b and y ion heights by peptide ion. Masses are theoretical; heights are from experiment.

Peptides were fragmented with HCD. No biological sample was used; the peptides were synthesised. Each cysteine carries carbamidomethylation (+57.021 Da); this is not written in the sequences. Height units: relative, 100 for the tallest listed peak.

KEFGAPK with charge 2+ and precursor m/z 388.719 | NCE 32
147.113	18	y1
244.166	100	y2
258.145	3	b2
315.203	8	y3
372.224	10	y4
462.235	2	b4
519.293	32	y5
533.272	18	b5
630.325	7	b6
648.335	32	y6

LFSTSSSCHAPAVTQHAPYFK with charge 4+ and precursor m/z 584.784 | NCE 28
147.113	10	y1
261.160	24	b2
294.181	4	y2
348.192	2	b3
381.700	8	y6++
496.253	7	y8++
545.788	1	y9++
554.297	16	y4
571.944	2	y15+++
600.954	8	y16+++
625.334	14	y5
629.833	13	y11++
629.965	18	y17+++
663.648	9	y18+++
665.351	12	y12++
681.651	4	b19+++
692.658	100	y19+++
733.881	6	y13++
741.681	12	y20+++
762.393	13	y6
813.896	2	y14++
857.412	8	y15++
890.452	4	y7
891.915	6	b17++
900.928	6	y16++
944.444	13	y17++
991.500	7	y8
994.968	2	y18++

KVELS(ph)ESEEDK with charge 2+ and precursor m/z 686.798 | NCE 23
147.113	49	y1
228.171	41	b2
262.140	89	y2
357.213	64	b3
391.182	34	y3
470.297	61	b4
520.225	36	y4
903.298	81	y7
1016.382	81	y8
1111.455	46	b9
1145.425	77	y9
1226.482	60	b10
1244.493	100	y10

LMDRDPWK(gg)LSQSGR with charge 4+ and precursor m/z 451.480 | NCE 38
175.119	21	y1
232.140	11	y2
245.132	2	b2
316.147	2	b5++
319.172	42	y3
360.159	2	b3
445.246	2	y7++
447.231	30	y4
457.713	2	b7++
516.260	12	b4
534.263	100	y5
586.812	2	y9++
631.287	16	b5
647.347	72	y6
728.340	3	b6
779.890	3	y12++
889.485	12	y7
914.419	7	b7
1075.564	2	y8

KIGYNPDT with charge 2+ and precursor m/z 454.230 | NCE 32
120.066	88	y1
235.092	8	y2
242.186	14	b2
299.208	8	b3
332.145	40	y3
462.271	30	b4
576.314	100	b5
673.367	4	b6
788.394	47	b7

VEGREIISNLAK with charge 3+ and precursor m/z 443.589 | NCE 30
147.113	18	y1
218.150	16	y2
229.118	7	b2
286.145	2	b5++
331.234	5	y3
442.241	1	b4
445.277	3	y4
532.309	23	y5
550.825	62	y10++
571.283	7	b5
615.346	100	y11++
645.393	8	y6
684.367	13	b6
758.477	1	y7
797.452	1	b7
884.484	2	b8
887.520	1	y8
998.527	3	b9

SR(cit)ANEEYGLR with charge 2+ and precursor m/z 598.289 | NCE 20
175.119	15	y1
245.124	62	b2
288.203	3	y2
316.162	29	b3
345.224	26	y3
430.204	5	b4
440.712	1	y7++
476.230	17	y8++
508.288	24	y4
554.773	6	y9++
559.247	8	b5
637.330	26	y5
688.290	3	b6
766.373	17	y6
851.353	3	b7
880.416	37	y7
951.453	100	y8
1021.458	3	b9

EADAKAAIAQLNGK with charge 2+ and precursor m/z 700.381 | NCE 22
204.134	9	y2
316.114	8	b3
318.177	13	y3
387.151	13	b4
431.261	9	y4
507.309	7	y10++
515.246	22	b5
542.827	100	y11++
559.320	10	y5
586.283	13	b6
600.341	23	y12++
630.357	48	y6
635.859	28	y13++
657.320	24	b7
743.441	24	y7
770.404	35	b8
814.478	47	y8
841.441	10	b9
885.515	84	y9
969.500	10	b10
1013.610	12	y10
1082.584	9	b11
1196.627	14	b12

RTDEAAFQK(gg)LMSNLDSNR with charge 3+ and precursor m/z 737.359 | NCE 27
175.119	7	y1
373.183	5	b3
376.194	16	y3
491.221	13	y4
502.226	4	b4
525.256	3	y9++
573.263	13	b5
581.286	20	b9++
604.305	14	y5
637.828	11	b10++
644.300	40	b6
646.325	10	y10++
703.348	9	b11++
710.354	6	y11++
718.348	29	y6
783.888	4	y12++
791.368	34	b7
805.380	62	y7
860.428	4	b14++
919.427	48	b8
936.420	100	y8
1049.504	44	y9
1161.565	5	b9
1274.649	5	b10
1291.642	6	y10
1419.701	3	y11